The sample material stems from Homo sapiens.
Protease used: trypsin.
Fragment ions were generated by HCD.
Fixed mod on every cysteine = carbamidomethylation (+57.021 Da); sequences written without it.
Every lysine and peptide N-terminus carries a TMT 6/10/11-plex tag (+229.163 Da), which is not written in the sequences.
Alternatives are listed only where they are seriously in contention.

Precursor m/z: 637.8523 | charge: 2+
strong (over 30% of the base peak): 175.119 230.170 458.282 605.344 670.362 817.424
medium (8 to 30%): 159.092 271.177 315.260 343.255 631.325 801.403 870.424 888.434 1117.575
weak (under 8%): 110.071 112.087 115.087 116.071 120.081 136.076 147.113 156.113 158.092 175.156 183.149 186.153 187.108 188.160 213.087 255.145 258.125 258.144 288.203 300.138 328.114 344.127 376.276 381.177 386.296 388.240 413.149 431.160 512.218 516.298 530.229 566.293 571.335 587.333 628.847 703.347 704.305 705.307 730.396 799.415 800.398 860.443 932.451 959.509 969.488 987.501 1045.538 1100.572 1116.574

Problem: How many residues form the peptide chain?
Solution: 9 residues.

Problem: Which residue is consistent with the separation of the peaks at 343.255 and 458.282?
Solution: A difference of 115.027 is observed; it matches aspartate (D), residue mass 115.027.

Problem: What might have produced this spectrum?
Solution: IDPDMSVLR
Conf.: 99%

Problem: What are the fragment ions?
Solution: 112.087: immonium R-NH3, 158.092: y1-NH3, 175.119: y1, 187.108: internal SV, 213.087: internal DP, 230.170: intact tag, 271.177: y2-NH3, 288.203: y2, 315.260: a1, 328.114: internal DPD, 343.255: b1, 344.127: internal PDM, 431.160: internal PDMS, 458.282: b2, 530.229: internal PDMSV, 587.333: y5-H2O, 605.344: y5, 628.847: parent-H2O^2, 670.362: b4, 703.347: y6-NH3, 799.415: y7-H2O, 800.398: y7-NH3, 801.403: b5, 817.424: y7, 860.443: a6, 870.424: b6-H2O, 888.434: b6, 932.451: y8, 959.509: a7, 969.488: b7-H2O, 987.501: b7

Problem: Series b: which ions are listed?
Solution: b1, b2, b4, b5, b6 and b7.

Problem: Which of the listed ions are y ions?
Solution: y1, y2, y5, y7 and y8.

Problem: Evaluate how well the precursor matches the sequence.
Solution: Theory gives m/z 637.8524; the error is then -0.2 ppm.